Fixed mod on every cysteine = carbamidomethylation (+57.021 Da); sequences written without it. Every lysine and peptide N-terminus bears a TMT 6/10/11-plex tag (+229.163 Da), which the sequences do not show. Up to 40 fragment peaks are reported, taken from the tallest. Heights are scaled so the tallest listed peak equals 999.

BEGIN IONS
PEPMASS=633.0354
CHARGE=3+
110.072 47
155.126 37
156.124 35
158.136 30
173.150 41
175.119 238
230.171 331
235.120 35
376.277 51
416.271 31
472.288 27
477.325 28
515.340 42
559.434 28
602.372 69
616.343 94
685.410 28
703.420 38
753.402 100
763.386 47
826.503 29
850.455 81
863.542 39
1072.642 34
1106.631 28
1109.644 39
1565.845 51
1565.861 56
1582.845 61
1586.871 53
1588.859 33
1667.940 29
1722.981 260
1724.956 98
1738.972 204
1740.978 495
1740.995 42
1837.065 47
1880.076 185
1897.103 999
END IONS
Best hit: KFEQMKQDR, probability 90%
Modifications: only the fixed ones | Formula: C75[13C]12H144N19[15N]3O22S | Matched intensity: 45% | Bonds covered: 2 of 8 | Protein match: Polyadenylate-binding protein 1 (PABPC1, P11940) | Residues: 279-287 | Measured neutral mass: 1896.084 Da | Residues whose order the peaks leave open: K1-E3, Q4-D8
Identified fragments: 175.119: y1, 230.171: cleaved tag, 559.434: a1, 863.542: b3, 1722.981: b8, 1897.103: parent

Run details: The analysed material came from Homo sapiens. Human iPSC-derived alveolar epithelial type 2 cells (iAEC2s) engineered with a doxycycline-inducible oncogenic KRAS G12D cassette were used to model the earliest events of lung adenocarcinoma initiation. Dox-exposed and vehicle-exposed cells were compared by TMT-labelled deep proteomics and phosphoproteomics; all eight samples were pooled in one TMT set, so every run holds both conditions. Sample conditions: strain: iPSC line with NKX2-1 GFP and SFTPC tdTomato reporters; material: iPSC-derived alveolar epithelial type 2 cells; genotype: doxycycline-inducible KRAS G12D in AAVS1; extract: whole proteome; tmt mix: doxycycline vs vehicle. Proteins were subjected to digestion with trypsin. Instrument: Q Exactive HF-X. Fragments with a clear isotope pattern were recalculated as singly charged ions.